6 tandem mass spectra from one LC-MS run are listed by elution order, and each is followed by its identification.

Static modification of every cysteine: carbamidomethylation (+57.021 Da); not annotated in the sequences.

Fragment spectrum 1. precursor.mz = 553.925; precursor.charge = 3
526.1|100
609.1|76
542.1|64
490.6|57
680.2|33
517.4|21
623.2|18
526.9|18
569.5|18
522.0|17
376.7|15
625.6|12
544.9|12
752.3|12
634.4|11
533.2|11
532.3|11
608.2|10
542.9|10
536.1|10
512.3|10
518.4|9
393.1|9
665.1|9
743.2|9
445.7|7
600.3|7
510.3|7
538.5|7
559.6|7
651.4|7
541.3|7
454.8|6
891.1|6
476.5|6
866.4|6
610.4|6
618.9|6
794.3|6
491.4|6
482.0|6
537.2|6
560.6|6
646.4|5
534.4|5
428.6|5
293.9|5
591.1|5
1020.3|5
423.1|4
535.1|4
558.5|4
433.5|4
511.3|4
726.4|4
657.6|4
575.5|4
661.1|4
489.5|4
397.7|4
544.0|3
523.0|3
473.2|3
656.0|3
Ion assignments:
393.1 → y3 +AM[Oxidation]R
522.0 → y4 +E
609.1 → y5 +S
680.2 → y6 +A
794.3 → y7 +N
397.7 → y7²⁺
454.8 → y8²⁺ +N
423.1 → b3 +RHE
623.2 → b5 +SI
376.7 → b6²⁺ +E
866.4 → b7 +N
490.6 → b8²⁺ +N
526.1 → b9²⁺ +A
569.5 → b10²⁺ +S
634.4 → b11²⁺ +E
591.1 → y5-H2O
743.2 → b13²⁺ or y13-H2O²⁺
752.3 → y13²⁺ or b6
523.0 → y4 isotope
Proposed sequence: RHESIENNASEAM[Oxidation]R
Confidence: 0.99

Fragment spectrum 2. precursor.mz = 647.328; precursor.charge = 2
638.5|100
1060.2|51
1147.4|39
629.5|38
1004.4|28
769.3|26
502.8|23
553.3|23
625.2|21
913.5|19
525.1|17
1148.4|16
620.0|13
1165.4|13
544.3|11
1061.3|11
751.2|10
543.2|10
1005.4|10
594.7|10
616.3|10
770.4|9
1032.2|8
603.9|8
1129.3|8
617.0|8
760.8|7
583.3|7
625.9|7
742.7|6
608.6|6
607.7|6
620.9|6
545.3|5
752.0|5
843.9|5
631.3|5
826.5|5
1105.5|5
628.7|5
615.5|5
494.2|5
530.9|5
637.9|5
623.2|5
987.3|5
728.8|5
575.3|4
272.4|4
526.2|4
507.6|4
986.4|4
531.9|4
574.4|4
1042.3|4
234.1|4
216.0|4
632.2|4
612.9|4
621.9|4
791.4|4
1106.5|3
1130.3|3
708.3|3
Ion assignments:
234.1 → y2 +SK
751.2 → y7
1004.4 → y9 +PR
502.8 → y9²⁺
1105.5 → y10 +T
553.3 → y10²⁺
603.9 → y11²⁺ +T
543.2 → b5
769.3 → b7 +PE
1060.2 → b10 +GSF
1147.4 → b11 +S
216.0 → y2-H2O
986.4 → y9-H2O
987.3 → y9-NH3
544.3 → y10-H2O²⁺
594.7 → y11-H2O²⁺
623.2 → b6-NH3
525.1 → y5 or b5-H2O
638.5 → parent-H2O²⁺
752.0 → y7 isotope
770.4 → b7 isotope
1005.4 → y9 isotope
1061.3 → b10 isotope
1106.5 → y10 isotope
1148.4 → b11 isotope
Proposed sequence: STTPRPEGSFSK
Confidence: 0.99

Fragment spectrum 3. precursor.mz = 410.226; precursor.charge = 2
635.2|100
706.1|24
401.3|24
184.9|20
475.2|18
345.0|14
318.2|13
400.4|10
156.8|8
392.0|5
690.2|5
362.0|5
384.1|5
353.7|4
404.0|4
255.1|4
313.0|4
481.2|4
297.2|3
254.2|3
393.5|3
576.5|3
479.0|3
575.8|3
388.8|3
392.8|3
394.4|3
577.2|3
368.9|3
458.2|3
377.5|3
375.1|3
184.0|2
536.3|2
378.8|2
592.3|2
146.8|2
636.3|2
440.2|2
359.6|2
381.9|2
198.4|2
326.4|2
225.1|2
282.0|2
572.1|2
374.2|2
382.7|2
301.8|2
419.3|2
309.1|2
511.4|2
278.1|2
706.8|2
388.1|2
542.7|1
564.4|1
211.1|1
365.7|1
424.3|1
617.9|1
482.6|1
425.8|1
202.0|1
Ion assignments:
362.0 → y3 +NTK
475.2 → y4 +L
635.2 → y5 +C
318.2 → y5²⁺
706.1 → y6 +A
353.7 → y6²⁺
184.9 → b2 +LA
345.0 → b3 +C
401.3 → parent-H2O²⁺
636.3 → y5 isotope
Proposed sequence: LACLNTK
Confidence: 0.99

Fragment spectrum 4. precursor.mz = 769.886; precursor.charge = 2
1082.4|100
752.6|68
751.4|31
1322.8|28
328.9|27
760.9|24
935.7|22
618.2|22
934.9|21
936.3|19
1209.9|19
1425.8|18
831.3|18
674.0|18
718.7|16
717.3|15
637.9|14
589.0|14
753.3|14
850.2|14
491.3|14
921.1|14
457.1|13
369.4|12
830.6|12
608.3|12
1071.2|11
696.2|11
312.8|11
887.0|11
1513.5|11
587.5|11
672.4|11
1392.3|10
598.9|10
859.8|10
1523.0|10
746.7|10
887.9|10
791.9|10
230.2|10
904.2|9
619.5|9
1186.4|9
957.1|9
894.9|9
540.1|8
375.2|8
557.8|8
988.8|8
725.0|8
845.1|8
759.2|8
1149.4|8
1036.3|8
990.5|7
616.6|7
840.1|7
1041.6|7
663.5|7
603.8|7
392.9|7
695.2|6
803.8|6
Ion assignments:
375.2 → y3 +DLK
618.2 → y5 +DQ
717.3 → y6 +V
1082.4 → y9 +FSM
457.1 → b4
1036.3 → b9
831.3 → y7-NH3
904.2 → b8-NH3
760.9 → parent-H2O²⁺
Proposed sequence: TNIQFSMVDQDLK
Confidence: 0.99

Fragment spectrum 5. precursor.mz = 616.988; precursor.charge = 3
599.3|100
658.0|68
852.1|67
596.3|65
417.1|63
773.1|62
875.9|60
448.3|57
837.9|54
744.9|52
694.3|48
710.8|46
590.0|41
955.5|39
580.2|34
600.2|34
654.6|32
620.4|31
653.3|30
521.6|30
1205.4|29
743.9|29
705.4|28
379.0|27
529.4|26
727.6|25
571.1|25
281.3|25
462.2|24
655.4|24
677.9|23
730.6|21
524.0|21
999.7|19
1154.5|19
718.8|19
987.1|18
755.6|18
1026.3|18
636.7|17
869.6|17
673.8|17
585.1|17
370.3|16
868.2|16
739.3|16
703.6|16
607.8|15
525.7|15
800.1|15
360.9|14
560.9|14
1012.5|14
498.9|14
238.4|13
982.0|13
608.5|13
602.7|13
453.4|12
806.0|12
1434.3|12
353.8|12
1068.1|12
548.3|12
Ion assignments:
462.2 → y4
417.1 → b3 +M[Oxidation]RL
999.7 → b8
580.2 → b9²⁺ +C
694.3 → b11²⁺ +VE
744.9 → b12²⁺ +T
837.9 → b14²⁺ +GE
739.3 → b6-H2O
773.1 → y13²⁺ or b13²⁺
Proposed sequence: M[Oxidation]RLNIILECVETGER
Confidence: 0.98

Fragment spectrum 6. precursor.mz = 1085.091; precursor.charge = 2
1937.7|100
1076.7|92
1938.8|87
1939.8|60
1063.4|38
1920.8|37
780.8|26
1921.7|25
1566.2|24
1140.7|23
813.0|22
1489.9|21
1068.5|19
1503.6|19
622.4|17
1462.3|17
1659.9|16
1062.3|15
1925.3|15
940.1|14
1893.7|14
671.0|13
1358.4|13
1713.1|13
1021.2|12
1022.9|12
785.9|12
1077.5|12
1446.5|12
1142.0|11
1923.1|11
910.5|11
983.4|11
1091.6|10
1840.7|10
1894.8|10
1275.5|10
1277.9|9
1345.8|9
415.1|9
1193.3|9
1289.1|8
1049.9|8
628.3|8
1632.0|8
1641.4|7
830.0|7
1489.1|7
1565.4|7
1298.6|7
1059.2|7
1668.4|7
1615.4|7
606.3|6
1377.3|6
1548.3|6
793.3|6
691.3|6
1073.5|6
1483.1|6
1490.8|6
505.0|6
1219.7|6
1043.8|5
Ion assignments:
793.3 → y7
1275.5 → b11
1489.9 → b13 +TI
780.8 → b14²⁺ +A
1659.9 → b15 +V
1937.7 → b17 +YD
1073.5 → b9-NH3
1920.8 → b17-NH3
1632.0 → a15
1490.8 → b13 isotope
1921.7 → b17-NH3 isotope
1938.8 → b17 isotope
Proposed sequence: RSTIFPQFIGQTIAVYDGR
Confidence: 0.90

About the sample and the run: Origin (species): Trichococcus patagoniensis. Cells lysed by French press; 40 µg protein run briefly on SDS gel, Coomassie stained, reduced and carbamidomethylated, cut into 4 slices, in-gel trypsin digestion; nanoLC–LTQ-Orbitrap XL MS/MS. For digestion, trypsin was used. Fragmentation type: CID. Low-resolution MS/MS; allow 0.5 m/z on fragment masses.